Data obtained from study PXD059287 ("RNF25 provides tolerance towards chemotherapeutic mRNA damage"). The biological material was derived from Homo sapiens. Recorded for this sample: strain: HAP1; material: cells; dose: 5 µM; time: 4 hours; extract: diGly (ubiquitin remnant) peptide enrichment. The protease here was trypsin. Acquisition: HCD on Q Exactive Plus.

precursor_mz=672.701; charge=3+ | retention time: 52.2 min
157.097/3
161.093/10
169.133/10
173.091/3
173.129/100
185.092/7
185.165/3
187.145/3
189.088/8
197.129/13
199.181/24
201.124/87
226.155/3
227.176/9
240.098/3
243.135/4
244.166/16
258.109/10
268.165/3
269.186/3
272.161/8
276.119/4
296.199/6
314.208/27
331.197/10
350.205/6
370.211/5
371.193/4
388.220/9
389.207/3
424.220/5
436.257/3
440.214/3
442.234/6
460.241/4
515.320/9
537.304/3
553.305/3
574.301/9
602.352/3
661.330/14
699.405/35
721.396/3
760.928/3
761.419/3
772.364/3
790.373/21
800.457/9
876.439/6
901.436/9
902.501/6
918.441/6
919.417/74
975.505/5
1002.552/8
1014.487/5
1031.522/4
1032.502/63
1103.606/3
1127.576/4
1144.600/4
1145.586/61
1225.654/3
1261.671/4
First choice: TSSLAPVVGTTTTTPSPSAIK, probability 99%
Modifications: none; Elemental formula: C87H150N22O32; Calculated monoisotopic mass: 2015.0787 Da; From protein: Proline-rich protein PRCC (PRCC, Q92733); Residues: 226-246; Protein's organism: Homo sapiens; Precursor neutral mass: 2015.081 Da; Residues whose order the peaks leave open: T1-S2, P6-V8, G9-T10, P17-K21
Peaks accounted for:
201.124  y_4-NH3(2+)
699.405  y_7
314.208  y_3-NH3
161.093  a_2
258.109  b_3-H2O
800.457  y_8
515.320  y_5
189.088  b_2
272.161  int. SLA
1002.552  y_10
350.205  y_7(2+)
296.199  int. PVV
442.234  b_5-H2O
460.241  b_5
1261.671  y_13
371.193  b_4-H2O
276.119  b_3
389.207  b_4
721.396  y_15-H2O(2+)
602.352  y_6
440.214  int. PSPSA
268.165  int. APV
1103.606  y_11
Another precursor seems to contribute: TVIIEQSWGSPK (2+), giving y_2 244.166, y_3 331.197, y_4 388.220, y_5 574.301, y_6 661.330, y_9 1031.522, y_10 1144.600